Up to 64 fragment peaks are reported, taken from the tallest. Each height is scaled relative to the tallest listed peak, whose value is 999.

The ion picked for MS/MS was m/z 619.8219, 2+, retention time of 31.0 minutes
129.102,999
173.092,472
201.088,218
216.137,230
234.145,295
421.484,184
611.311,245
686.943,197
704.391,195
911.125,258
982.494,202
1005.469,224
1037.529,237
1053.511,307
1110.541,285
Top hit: KGAYDAQGTLSK 0.90
Molecular formula: C53H87N15O19 | Matched intensity: 56% | Cleavages seen: 4 of 11 | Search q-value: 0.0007
What each peak is: 234.145 (y2), 704.391 (y7), 1053.511 (y10), 1110.541 (y11), 129.102 (y1-H2O), 216.137 (y2-H2O), 611.311 (p-NH3++)

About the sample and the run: Taxon: Mus musculus. Protein cleavage by trypsin. Tandem mass spectra were obtained on Orbitrap Exploris 480 by means of HCD fragmentation.